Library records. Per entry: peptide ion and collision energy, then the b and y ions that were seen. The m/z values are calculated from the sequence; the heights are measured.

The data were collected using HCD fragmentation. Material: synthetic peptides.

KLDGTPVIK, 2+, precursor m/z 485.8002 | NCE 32
147.113:59 y1
242.186:17 b2
258.145:1 b5++
260.197:37 y2
306.671:7 b6++
356.205:1 b7++
357.213:9 b3
359.265:1 y3
414.235:1 b4
456.318:40 y4
515.282:21 b5
557.366:3 y5
612.335:4 b6
614.387:30 y6
711.404:57 b7
729.414:100 y7
824.488:22 b8
842.498:76 y8

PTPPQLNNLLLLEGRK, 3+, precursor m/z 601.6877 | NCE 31
147.113:12 y1
199.108:22 b2
301.685:8 y5++
358.227:11 y6++
360.235:14 y3
414.769:3 y7++
489.278:23 y4
521.272:5 b5
602.362:90 y5
705.925:4 y12++
715.446:44 y6
748.399:4 b7
754.451:31 y13++
802.978:100 y14++
828.530:22 y7
862.442:8 b8
975.526:3 b9

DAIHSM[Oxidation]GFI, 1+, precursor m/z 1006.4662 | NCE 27
437.214:100 b4
524.246:68 b5
671.282:42 b6
707.318:92 y6
728.303:28 b7
820.402:21 y7
875.372:60 b8

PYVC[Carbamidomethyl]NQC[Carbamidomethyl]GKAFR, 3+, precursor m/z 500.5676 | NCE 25
175.119:3 y1
261.123:23 b2
289.674:1 y5++
322.187:2 y2
360.192:5 b3
369.689:4 y6++
393.224:8 y3
433.719:1 y7++
490.740:7 y8++
520.222:2 b4
521.319:1 y4
570.755:43 y9++
578.341:8 y5
589.758:1 b10++
620.290:100 y10++
634.265:2 b5
701.821:60 y11++
738.372:12 y6
762.324:1 b6
866.430:2 y7
979.376:1 b8
980.473:4 y8
1140.504:2 y9

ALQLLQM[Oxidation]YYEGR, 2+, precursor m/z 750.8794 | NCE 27
175.119:3 y1
185.128:27 b2
232.140:29 y2
313.187:100 b3
361.183:24 y3
426.271:56 b4
481.705:6 y7++
524.246:25 y4
538.247:6 y8++
539.355:19 b5
594.790:4 y9++
658.819:16 y10++
667.414:5 b6
687.310:31 y5
715.361:3 y11++
814.449:5 b7
834.345:40 y6
962.404:87 y7
977.512:3 b8
1075.488:67 y8
1140.576:2 b9
1188.572:46 y9
1269.618:1 b10
1316.630:11 y10

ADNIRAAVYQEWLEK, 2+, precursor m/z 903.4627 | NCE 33
147.113:41 y1
187.071:2 b2
276.155:50 y2
301.114:10 b3
356.690:1 b7++
389.239:44 y3
406.225:4 b8++
414.198:3 b4
487.756:7 b9++
551.786:13 b10++
570.299:11 b5
575.319:33 y4
616.307:17 b11++
641.337:6 b6
704.361:11 y5
709.347:10 b12++
712.374:17 b7
753.409:2 y12++
765.889:5 b13++
810.431:21 y13++
811.442:71 b8
830.410:1 b14++
832.420:5 y6
867.944:1 y14++
974.505:32 b9
995.483:8 y7
1094.552:3 y8
1102.564:26 b10
1165.589:3 y9
1231.607:100 b11
1236.626:4 y10
1417.686:20 b12
1530.770:11 b13
1659.812:5 b14